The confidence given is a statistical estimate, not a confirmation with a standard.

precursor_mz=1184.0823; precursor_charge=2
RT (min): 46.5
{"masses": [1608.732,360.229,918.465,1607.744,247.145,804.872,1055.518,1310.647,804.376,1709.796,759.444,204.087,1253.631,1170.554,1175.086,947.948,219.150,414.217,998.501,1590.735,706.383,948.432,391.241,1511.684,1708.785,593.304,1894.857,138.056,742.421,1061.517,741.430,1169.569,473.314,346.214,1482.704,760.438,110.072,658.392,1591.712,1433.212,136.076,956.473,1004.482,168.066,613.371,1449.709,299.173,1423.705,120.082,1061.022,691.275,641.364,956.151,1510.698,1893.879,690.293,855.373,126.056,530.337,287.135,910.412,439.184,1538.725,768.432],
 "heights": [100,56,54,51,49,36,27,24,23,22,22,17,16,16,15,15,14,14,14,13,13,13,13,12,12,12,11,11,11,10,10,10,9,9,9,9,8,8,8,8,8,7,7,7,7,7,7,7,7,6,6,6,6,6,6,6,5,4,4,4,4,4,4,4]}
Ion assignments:
110.072,Imm-H
120.082,Imm-F
219.150,a2
247.145,b2
287.135,internal GQT
299.173,internal LGQ
360.229,b3
391.241,y3
439.184,internal PPED
473.314,b4
530.337,b5
593.304,y5
641.364,b6-NH3
658.392,b6
691.275,internal PPEDN[+0.9840]H
706.383,y6
741.430,b7-H2O
742.421,b7-NH3
759.444,b7
804.376,y7-NH3
804.872,y14^2+
910.412,y16-H2O^2+
918.465,y8
947.948,y17^2+
1004.482,y18^2+
1055.518,y9
1061.022,y19^2+
1061.517,y19^2+ isotope
1170.554,y10
1175.086,p-H2O^2+
1449.709,b13
1511.684,y13
1590.735,y14-H2O
1591.712,y14-NH3
1608.732,y14
1709.796,y15
1894.857,y17
Top candidate: VFLLGQTPPEDN[+0.9840]HPDLSDMLK
Probability correct: 99%
Elemental formula: C105H163N25O35S; Calculated monoisotopic mass: 2366.1464 Da; Precursor error: +1.5 ppm; Intensity explained: 69%; Cleavages seen: 13 of 20; Organism: Homo sapiens; Measured neutral mass: 2366.150 Da; Order not fixed by the main ion series: V1-F2, P9-D11, P14-D15, S17-D18, M19-K21

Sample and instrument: The sample under study is from Homo sapiens. Protein digestion was performed with trypsin. Peptides were fragmented with HCD.